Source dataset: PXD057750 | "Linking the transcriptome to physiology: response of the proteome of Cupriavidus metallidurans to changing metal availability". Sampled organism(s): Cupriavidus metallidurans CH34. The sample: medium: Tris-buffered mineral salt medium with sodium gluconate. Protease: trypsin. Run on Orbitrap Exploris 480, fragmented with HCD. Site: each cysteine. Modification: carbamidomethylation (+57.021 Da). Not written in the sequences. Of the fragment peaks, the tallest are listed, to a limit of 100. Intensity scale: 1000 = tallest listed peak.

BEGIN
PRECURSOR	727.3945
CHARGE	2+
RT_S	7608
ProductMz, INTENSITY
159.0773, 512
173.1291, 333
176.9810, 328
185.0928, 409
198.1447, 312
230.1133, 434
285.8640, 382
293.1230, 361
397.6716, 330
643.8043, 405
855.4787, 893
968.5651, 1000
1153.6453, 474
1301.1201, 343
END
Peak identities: 855.4787 is y7; 968.5651 is y8; 1153.6453 is y10; 159.0773 is b2; 230.1133 is b3
Putative IDs:
1) TGAAGQIGYSLLFR [90%]
Mods: none | Calculated monoisotopic mass: 1452.7725 Da | Intensity explained: 51% | Bonds covered: 5 of 13 | Source protein: Malate dehydrogenase (mdh, Q1LKG0) | Taxon: Cupriavidus metallidurans | Precursor neutral mass: 1452.774 Da | Peptide ends: one end was not made by the enzyme | Residues the ladder does not order: T1-G2, G5-Q6, G8-R14